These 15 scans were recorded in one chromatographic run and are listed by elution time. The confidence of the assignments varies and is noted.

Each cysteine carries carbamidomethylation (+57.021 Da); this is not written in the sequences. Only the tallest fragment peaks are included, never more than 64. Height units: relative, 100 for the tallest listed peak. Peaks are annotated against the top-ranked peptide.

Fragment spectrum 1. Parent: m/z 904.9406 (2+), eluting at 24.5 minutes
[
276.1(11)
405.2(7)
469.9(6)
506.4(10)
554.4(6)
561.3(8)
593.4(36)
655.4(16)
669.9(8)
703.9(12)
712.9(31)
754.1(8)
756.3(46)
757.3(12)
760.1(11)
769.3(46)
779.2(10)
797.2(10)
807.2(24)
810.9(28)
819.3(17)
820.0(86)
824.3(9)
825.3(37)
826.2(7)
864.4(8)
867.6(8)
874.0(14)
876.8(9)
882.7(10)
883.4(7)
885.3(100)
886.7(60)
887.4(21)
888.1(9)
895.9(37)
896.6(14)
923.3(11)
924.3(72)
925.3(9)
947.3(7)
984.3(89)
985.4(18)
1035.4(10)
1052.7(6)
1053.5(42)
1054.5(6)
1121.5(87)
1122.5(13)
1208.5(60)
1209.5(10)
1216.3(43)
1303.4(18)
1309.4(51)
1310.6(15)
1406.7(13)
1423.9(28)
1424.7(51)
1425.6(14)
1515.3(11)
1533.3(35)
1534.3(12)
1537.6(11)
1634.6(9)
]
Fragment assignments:
y(2)	276.1
y(3)	405.2
y(4)	506.4
y(5)	593.4
y(6)	756.3
y(7)	885.3
y(8)	984.3
y(9)	1121.5
y(9)(2+)	561.3
y(10)	1208.5
y(11)	1309.4
y(11)(2+)	655.4
y(12)	1424.7
y(12)(2+)	712.9
y(13)	1537.6
y(13)(2+)	769.3
y(14)(2+)	820.0
y(15)(2+)	876.8
b(8)	825.3
b(9)	924.3
b(10)	1053.5
b(11)	1216.3
b(12)	1303.4
b(15)	1634.6
y(12)-H2O(2+)	703.9
y(14)-H2O(2+)	810.9
b(8)-H2O	807.2
b(10)-H2O	1035.4
precursor-H2O(2+)	895.9
y(6) 13C	757.3
b(8) 13C	826.2
b(9) 13C	925.3
y(8) 13C	985.4
b(10) 13C	1054.5
y(9) 13C	1122.5
y(10) 13C	1209.5
y(12) 13C	1425.6
Candidates:
  GITIN[Deamidated]TSHVEYSTETR | confident, 98%
Matched intensity: 76%
Backbone bonds with an ion: 15 of 15
Taxon: Trichococcus patagoniensis

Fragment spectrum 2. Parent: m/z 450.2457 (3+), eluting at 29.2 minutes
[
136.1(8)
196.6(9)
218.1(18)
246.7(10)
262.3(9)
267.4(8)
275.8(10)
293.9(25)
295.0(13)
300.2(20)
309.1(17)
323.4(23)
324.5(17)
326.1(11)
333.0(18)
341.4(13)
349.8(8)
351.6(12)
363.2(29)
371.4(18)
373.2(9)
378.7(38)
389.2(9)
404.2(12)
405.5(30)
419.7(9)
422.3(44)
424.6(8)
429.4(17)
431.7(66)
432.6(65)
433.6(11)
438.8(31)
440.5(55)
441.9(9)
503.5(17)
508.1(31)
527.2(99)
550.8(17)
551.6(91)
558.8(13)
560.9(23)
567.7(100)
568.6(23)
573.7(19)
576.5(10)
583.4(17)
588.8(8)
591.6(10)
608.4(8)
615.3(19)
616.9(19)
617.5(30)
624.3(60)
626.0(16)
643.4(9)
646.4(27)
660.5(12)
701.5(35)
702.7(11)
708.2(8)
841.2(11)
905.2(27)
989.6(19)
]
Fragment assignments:
y(5)(2+)	351.6
y(7)	905.2
y(8)(2+)	503.5
y(9)(2+)	567.7
y(10)(2+)	624.3
b(6)	646.4
b(7)(2+)	405.5
b(9)(2+)	527.2
immonium Y	136.1
Candidates:
  VIKTFGYEDFK via the M+2 peak | confident, 99%
Matched intensity: 25%
Backbone bonds with an ion: 7 of 10
Taxon: Trichococcus patagoniensis

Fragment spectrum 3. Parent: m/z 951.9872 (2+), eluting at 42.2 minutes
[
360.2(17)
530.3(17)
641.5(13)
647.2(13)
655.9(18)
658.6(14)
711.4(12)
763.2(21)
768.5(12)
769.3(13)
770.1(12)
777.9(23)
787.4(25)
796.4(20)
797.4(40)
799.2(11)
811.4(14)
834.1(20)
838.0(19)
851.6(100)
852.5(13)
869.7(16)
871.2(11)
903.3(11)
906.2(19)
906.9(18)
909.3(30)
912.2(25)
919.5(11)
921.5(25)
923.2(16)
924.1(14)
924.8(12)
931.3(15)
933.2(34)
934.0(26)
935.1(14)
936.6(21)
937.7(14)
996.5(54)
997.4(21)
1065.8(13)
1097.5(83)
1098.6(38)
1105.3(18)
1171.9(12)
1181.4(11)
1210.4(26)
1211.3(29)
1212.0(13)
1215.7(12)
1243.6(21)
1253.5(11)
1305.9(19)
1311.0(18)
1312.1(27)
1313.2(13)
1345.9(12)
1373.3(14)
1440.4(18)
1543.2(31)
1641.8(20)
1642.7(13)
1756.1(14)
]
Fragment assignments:
y(3)	360.2
y(5)	530.3
y(7)	796.4
y(8)	909.3
y(9)	996.5
y(10)	1097.5
y(11)	1210.4
y(14)(2+)	777.9
y(15)(2+)	851.6
b(8)	906.2
b(11)	1243.6
b(15)	1641.8
b(7)-H2O	787.4
y(9) 13C	997.4
y(10) 13C	1098.6
b(15) 13C	1642.7
Candidates:
  SIFNETLTSLHEGLVNK via the M+1 peak | probable, 90%
Matched intensity: 39%
Backbone bonds with an ion: 11 of 16
Taxon: Trichococcus patagoniensis

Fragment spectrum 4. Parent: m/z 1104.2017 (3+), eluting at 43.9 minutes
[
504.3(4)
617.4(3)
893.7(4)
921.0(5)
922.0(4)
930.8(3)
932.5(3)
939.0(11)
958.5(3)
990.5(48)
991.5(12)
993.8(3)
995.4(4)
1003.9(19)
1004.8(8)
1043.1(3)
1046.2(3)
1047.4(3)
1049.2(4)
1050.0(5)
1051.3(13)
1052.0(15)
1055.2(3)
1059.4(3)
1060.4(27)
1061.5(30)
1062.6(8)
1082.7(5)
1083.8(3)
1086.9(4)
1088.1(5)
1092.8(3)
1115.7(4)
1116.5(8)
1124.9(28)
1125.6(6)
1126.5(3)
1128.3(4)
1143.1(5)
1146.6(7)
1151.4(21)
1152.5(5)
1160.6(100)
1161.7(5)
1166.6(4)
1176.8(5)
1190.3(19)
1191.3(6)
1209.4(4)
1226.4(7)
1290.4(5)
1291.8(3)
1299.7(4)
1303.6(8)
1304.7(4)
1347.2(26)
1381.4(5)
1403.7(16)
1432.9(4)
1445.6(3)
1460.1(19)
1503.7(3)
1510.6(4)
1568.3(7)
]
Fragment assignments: none made
Candidates: no confident match

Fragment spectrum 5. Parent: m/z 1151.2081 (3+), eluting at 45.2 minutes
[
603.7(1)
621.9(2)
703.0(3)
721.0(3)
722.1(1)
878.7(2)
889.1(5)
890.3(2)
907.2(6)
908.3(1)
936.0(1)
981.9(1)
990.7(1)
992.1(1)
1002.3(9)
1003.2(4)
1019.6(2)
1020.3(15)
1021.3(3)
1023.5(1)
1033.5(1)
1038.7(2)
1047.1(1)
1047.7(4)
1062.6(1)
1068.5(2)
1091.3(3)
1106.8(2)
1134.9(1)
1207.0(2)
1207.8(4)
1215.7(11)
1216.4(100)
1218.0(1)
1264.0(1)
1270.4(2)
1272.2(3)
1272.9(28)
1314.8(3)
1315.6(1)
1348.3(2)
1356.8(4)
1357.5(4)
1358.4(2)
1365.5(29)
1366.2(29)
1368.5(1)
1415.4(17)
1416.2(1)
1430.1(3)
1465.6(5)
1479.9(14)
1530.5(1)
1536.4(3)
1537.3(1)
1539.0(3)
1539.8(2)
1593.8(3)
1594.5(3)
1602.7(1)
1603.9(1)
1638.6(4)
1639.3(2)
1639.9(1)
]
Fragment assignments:
y(12)	1357.5
y(21)(2+)	1216.4
y(22)(2+)	1272.9
y(24)(2+)	1415.4
y(25)(2+)	1479.9
y(27)(2+)	1593.8
b(7)	907.2
b(8)	1020.3
b(22)(2+)	1314.8
b(24)(2+)	1430.1
b(25)(2+)	1465.6
b(26)(2+)	1539.0
b(28)(2+)	1638.6
y(21)-H2O(2+)	1207.0
b(7)-H2O	889.1
b(8)-H2O	1002.3
y(23)(2+) or b(23)(2+)	1365.5
b(7) 13C	908.3
b(8)-H2O 13C	1003.2
b(8) 13C	1021.3
y(12) 13C	1358.4
Candidates:
  TYDIEVWIPAQDTYREISSCSNTEAFQAR via the M+1 peak | probable, 90%
Matched intensity: 69%
Backbone bonds with an ion: 11 of 28
Taxon: Trichococcus patagoniensis

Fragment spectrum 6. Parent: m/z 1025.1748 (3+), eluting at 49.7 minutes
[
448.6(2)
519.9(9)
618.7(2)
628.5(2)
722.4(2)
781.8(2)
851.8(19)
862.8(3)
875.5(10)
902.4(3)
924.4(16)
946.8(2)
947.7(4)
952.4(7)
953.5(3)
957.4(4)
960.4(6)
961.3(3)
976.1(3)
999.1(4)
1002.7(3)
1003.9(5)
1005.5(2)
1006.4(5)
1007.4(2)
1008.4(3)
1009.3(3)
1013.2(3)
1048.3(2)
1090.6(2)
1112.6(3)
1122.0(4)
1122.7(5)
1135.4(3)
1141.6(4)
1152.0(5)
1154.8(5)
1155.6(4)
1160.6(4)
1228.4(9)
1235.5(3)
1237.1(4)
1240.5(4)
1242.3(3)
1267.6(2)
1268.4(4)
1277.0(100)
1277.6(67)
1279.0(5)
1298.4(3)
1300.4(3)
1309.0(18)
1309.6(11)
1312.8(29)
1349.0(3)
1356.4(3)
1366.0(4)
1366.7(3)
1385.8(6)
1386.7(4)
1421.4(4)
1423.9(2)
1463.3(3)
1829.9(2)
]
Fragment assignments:
y(20)(2+)	1090.6
y(22)(2+)	1228.4
y(23)(2+)	1277.0
y(23)(3+)	851.8
y(24)(2+)	1312.8
y(25)(3+)	924.4
b(5)	519.9
Candidates:
  SDVFAPFEEENGITIVAEVGNSSERFTK via the M+1 peak | probable, 85%
Matched intensity: 39%
Backbone bonds with an ion: 5 of 27
Taxon: Trichococcus patagoniensis

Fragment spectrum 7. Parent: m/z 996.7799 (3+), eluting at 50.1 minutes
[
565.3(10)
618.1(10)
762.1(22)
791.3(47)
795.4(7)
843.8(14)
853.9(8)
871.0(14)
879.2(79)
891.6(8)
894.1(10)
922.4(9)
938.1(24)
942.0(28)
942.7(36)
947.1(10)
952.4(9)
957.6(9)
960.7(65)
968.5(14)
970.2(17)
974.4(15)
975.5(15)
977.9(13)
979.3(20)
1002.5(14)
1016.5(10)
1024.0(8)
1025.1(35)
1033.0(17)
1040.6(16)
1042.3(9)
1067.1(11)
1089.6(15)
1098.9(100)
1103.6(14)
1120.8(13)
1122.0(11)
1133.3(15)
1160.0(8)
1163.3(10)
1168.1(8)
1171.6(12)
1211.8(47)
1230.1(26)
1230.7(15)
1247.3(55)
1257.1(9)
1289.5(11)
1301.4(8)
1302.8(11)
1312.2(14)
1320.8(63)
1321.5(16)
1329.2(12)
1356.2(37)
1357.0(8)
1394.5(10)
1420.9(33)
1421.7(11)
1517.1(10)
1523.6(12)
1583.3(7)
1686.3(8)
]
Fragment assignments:
y(5)	565.3
y(7)	791.3
y(8)	938.1
y(9)	1067.1
y(11)	1301.4
y(14)(2+)	853.9
b(13)	1394.5
b(14)	1523.6
b(14)(2+)	762.1
b(15)(2+)	843.8
b(16)(2+)	879.2
b(17)(2+)	960.7
b(18)(2+)	1025.1
b(19)(2+)	1098.9
b(21)(2+)	1211.8
b(22)(2+)	1247.3
b(23)(2+)	1320.8
b(24)(2+)	1356.2
b(25)(2+)	1420.9
b(18)-H2O(2+)	1016.5
b(23)-H2O(2+)	1312.2
Candidates:
  TGGAEHEDIEEILEYAYEM[Oxidation]PEAFAEK via the M+1 peak | confident, 99%
Matched intensity: 56%
Backbone bonds with an ion: 13 of 25
Taxon: Trichococcus patagoniensis

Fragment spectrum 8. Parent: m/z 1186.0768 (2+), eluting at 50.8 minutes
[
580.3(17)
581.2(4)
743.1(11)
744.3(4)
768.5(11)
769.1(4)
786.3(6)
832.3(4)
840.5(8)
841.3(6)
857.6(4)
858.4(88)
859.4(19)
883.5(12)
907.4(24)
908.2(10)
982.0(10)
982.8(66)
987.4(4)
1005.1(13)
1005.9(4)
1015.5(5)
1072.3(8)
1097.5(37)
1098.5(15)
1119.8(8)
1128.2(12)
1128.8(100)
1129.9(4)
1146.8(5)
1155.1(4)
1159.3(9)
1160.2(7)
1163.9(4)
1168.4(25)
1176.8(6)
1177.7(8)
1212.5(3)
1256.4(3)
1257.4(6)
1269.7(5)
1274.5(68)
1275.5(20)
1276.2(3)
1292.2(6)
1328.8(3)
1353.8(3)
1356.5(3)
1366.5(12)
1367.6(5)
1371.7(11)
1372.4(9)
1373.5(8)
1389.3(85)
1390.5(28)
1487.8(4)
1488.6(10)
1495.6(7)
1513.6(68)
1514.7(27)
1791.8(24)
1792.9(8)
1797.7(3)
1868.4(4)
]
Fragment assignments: none made
Candidates: no confident match

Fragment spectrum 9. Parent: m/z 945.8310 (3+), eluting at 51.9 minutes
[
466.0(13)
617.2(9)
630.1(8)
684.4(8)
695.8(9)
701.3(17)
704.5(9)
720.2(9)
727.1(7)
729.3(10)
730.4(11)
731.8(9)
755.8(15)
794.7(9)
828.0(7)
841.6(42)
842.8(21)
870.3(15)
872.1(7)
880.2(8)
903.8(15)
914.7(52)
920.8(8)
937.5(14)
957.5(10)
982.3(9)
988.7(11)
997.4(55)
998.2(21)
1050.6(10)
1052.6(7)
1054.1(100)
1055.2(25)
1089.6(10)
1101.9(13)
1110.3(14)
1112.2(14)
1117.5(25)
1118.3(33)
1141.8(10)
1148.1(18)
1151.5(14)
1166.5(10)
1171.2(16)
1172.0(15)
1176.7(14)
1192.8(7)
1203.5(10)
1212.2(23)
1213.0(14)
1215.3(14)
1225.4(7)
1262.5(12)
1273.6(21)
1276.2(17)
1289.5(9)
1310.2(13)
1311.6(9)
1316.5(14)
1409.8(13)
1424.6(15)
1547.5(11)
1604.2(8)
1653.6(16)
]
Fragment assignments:
y(6)	617.2
y(11)	1311.6
y(15)(2+)	841.6
y(18)(2+)	997.4
y(19)(2+)	1054.1
y(20)(2+)	1089.6
y(20)(3+)	727.1
y(21)(2+)	1118.3
y(23)(2+)	1212.2
y(24)(2+)	1262.5
b(8)	729.3
b(20)(2+)	1052.6
b(21)(2+)	1110.3
b(25)(2+)	1316.5
b(15)-H2O(2+)	704.5
Candidates:
  VVITGMGAITPLGNTVTEYWDGIKN[Deamidated]GK | likely, 70%
  VVITGMGAITPLGN[Deamidated]TVTEYWDGIKNGK | unlikely, 15%
Taxon: Trichococcus patagoniensis

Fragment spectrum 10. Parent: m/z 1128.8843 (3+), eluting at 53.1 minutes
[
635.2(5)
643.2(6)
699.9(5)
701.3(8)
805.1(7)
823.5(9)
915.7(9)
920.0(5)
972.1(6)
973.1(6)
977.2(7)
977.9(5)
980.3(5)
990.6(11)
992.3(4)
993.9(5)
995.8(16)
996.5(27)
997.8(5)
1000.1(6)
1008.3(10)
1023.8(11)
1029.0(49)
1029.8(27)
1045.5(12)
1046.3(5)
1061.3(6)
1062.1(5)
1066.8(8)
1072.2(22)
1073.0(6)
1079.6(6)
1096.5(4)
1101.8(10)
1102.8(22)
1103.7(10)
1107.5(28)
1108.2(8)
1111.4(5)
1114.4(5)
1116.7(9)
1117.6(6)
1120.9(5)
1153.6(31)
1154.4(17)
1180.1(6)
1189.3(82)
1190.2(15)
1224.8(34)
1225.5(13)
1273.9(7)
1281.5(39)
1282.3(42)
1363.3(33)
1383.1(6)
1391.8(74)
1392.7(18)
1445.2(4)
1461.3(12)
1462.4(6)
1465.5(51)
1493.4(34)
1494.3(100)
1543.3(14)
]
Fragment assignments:
y(6)	701.3
y(8)	915.7
y(13)(2+)	699.9
y(18)(2+)	1045.5
y(19)(2+)	1102.8
y(20)(2+)	1153.6
y(21)(2+)	1189.3
y(22)(2+)	1224.8
y(23)(2+)	1281.5
y(24)(2+)	1363.3
y(25)(2+)	1391.8
y(26)(2+)	1465.5
y(27)(2+)	1493.4
y(27)(3+)	996.5
y(28)(2+)	1543.3
b(8)	823.5
b(10)	1008.3
b(11)	1079.6
b(18)(2+)	993.9
Candidates:
  GLEVGM[Oxidation]GYNAATDEWVNM[Dioxidation]IEAGIVDPTKVTR | possible, 50%
  GLEVGM[Oxidation]GYNAATDEW[Dioxidation]VNMIEAGIVDPTKVTR | unlikely, 35%
Taxon: Trichococcus patagoniensis

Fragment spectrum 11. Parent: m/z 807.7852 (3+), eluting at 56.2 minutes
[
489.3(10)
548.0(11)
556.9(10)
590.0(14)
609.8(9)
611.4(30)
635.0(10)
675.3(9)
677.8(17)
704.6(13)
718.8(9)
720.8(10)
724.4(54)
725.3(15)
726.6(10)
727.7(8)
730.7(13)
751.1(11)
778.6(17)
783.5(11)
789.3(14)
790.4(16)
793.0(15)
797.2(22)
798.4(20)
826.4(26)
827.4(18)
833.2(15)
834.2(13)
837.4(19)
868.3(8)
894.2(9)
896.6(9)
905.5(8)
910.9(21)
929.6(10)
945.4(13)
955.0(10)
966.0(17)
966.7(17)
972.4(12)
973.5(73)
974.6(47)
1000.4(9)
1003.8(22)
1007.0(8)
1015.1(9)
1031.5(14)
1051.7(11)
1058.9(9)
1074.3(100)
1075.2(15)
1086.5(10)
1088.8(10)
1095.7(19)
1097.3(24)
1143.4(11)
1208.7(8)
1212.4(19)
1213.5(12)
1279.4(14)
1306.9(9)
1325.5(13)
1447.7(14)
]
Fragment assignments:
y(5)	611.4
y(7)	837.4
y(9)	1095.7
y(10)	1208.7
y(11)	1279.4
y(13)	1447.7
y(15)(2+)	833.2
y(18)(2+)	955.0
b(8)	826.4
b(9)	973.5
b(13)	1325.5
b(17)(2+)	905.5
b(20)(2+)	1074.3
y(6) or y(13)(2+)	724.4
b(9) 13C	974.6
Candidates:
  LRELSGVAFPAAIEELLHAEVR via the M+1 peak | confident, 99%
Matched intensity: 42%
Backbone bonds with an ion: 10 of 21
Taxon: Trichococcus patagoniensis

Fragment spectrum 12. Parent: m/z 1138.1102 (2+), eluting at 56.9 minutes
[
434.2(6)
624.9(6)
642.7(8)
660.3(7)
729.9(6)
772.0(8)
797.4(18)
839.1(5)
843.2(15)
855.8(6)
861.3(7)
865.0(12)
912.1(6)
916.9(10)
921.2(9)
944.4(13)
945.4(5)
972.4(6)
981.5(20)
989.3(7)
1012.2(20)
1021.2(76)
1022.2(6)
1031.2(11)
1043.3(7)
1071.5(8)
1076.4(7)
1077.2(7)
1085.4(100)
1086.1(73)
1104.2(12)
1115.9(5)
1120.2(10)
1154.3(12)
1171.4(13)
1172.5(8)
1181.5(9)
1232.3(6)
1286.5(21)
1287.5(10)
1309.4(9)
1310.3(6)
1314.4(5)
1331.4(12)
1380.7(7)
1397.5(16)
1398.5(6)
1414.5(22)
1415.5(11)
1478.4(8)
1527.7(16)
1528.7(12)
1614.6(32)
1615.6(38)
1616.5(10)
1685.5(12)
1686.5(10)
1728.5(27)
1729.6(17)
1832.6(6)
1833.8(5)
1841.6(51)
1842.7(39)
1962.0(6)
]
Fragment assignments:
y(6)	660.3
y(9)	989.3
y(10)	1104.2
y(12)	1331.4
y(15)	1614.6
b(9)	944.4
b(11)	1171.4
b(12)	1286.5
b(15)	1615.6
b(16)	1728.5
b(16)(2+)	865.0
y(8)-NH3	843.2
y(12)-NH3	1314.4
b(11)-NH3	1154.3
b(13)-H2O	1397.5
b(9) 13C	945.4
b(11) 13C	1172.5
b(12) 13C	1287.5
b(15) 13C	1616.5
b(16) 13C	1729.6
Candidates:
  M[Oxidation]GQARTLLGLNDESLISELAK | possible, 55%

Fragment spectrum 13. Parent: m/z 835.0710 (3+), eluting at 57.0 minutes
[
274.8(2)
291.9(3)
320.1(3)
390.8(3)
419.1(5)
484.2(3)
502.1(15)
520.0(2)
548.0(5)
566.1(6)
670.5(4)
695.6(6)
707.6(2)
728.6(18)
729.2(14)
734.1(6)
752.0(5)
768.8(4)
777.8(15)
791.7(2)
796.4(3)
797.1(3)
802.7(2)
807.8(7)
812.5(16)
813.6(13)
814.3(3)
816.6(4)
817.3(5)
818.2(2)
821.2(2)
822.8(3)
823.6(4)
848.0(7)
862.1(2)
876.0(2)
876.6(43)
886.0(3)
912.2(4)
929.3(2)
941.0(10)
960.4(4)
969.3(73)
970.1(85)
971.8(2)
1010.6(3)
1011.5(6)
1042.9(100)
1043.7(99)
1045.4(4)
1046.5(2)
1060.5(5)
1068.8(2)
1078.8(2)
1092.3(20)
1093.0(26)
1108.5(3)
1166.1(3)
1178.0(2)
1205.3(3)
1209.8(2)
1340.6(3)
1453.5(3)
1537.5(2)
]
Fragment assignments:
y(8)(2+)	484.2
y(11)	1340.6
y(12)	1453.5
y(14)(2+)	812.5
y(15)(2+)	848.0
y(16)(2+)	876.6
y(17)(2+)	941.0
y(18)(2+)	969.3
y(19)(2+)	1042.9
y(20)(2+)	1093.0
y(20)(3+)	728.6
y(21)(2+)	1166.1
y(21)(3+)	777.8
b(3)	320.1
b(4)	419.1
b(5)	566.1
b(7)	752.0
b(15)(2+)	768.8
b(7)-H2O	734.1
b(9)-H2O	862.1
Candidates:
  N[Deamidated]GFVM[Oxidation]GEGAGILMLENLDHALER | confident, 98%
Matched intensity: 49%
Backbone bonds with an ion: 11 of 22
Taxon: Trichococcus patagoniensis

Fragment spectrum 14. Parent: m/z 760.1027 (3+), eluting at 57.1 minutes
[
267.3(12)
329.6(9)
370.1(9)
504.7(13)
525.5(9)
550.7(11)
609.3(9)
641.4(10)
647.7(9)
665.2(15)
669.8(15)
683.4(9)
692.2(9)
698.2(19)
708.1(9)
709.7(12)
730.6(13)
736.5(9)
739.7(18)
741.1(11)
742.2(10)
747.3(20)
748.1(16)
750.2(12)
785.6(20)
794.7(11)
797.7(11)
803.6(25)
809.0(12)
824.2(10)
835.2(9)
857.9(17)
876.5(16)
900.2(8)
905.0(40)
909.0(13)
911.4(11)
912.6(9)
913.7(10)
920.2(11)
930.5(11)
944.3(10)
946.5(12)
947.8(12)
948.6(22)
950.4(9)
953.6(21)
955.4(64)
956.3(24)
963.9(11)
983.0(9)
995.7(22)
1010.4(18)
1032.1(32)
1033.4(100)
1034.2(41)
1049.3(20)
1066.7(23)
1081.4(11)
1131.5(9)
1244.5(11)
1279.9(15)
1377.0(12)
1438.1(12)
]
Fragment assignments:
y(7)	785.6
y(8)	948.6
y(9)(2+)	525.5
y(16)(2+)	876.5
y(17)(2+)	905.0
y(18)(2+)	955.4
y(20)(2+)	1033.4
b(15)(2+)	747.3
b(19)(2+)	953.6
b(20)(2+)	1010.4
b(21)(2+)	1066.7
y(8)-H2O	930.5
b(10)-NH3	911.4
Candidates:
  VIGVTGTN[Deamidated]GKTTVTYLVEAILK | probable, 85%
Matched intensity: 36%
Backbone bonds with an ion: 10 of 21
Taxon: Trichococcus patagoniensis

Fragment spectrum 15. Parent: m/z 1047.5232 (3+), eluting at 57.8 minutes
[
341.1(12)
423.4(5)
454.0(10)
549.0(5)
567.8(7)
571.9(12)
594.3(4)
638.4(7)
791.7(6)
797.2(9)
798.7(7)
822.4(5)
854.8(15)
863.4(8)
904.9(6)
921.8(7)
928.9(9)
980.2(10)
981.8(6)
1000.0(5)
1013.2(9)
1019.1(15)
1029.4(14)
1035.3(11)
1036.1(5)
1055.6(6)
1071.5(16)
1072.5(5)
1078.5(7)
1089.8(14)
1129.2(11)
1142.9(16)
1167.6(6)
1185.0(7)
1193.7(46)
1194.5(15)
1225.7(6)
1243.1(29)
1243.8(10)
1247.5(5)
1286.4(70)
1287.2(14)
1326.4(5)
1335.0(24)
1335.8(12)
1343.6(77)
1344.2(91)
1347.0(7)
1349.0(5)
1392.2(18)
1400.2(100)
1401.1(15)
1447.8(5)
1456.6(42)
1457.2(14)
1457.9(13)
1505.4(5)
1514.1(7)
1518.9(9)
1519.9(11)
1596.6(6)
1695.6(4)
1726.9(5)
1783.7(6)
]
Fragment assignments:
y(14)	1596.6
y(14)(2+)	798.7
y(16)(2+)	928.9
y(18)(2+)	1036.1
y(19)(2+)	1071.5
y(20)(2+)	1129.2
y(21)(2+)	1193.7
y(22)(2+)	1243.1
y(23)(2+)	1286.4
y(24)(2+)	1343.6
y(25)(2+)	1400.2
y(26)(2+)	1456.6
y(27)(2+)	1514.1
b(3)	341.1
y(15)-H2O(2+)	863.4
y(26)-H2O(2+)	1447.8
b(6)-NH3	638.4
y(24)-H2O(2+) or y(24)-NH3(2+)	1335.0
Candidates:
  INIINSVEDAITLFSNSTLSESDDEKER via the M+1 peak | probable, 85%
Matched intensity: 49%
Backbone bonds with an ion: 12 of 27
Taxon: Trichococcus patagoniensis

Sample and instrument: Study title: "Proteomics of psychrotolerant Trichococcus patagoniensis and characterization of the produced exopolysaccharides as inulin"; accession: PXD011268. Taxonomy: Trichococcus patagoniensis. Sample conditions: strain: DSM 18806T; material: cells; treatment: growth at 30 °C; extract: French press lysate, in-gel tryptic digest; fraction: gel slice b. Digestion enzyme: trypsin. Instrument and fragmentation method: LTQ Orbitrap, CID. Fragments were measured at unit resolution, so match them within 0.5 m/z.